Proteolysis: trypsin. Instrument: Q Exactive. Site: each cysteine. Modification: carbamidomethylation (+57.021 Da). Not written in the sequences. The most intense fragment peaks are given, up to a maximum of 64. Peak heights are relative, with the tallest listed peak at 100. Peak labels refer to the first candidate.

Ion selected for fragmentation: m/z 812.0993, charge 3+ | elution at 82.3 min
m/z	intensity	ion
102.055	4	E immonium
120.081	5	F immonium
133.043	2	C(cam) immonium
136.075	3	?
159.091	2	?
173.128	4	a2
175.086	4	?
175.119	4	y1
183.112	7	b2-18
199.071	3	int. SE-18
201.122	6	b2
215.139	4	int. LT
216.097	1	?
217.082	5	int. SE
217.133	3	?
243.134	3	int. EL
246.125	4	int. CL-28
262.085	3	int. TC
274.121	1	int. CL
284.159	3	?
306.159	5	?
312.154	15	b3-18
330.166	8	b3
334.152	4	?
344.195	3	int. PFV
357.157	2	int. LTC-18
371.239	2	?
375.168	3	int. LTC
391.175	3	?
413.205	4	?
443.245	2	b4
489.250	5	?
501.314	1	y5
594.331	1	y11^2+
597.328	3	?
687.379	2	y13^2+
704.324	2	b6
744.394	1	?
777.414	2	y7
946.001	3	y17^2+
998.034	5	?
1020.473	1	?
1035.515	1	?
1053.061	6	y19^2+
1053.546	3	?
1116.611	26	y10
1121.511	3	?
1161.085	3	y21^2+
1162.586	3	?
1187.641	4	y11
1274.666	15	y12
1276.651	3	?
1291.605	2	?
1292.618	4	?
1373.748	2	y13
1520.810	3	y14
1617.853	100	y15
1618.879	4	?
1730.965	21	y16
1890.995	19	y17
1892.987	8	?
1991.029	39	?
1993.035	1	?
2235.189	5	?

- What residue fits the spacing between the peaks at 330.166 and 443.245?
  Delta = 113.079; match: leucine or isoleucine (L/I) (residue mass 113.084).

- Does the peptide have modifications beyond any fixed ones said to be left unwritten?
  No.

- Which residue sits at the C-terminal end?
  That is arginine (R).

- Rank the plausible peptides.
    ISELTCLPFVSAPNKFEALAAR: 0.99

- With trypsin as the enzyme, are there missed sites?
  Missed after K15; count 1.

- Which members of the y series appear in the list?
  y1, y5, y7, y10, y11, y12, y13, y14, y15, y16, y17, y19 and y21.

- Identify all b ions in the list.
  b2, b3, b4 and b6.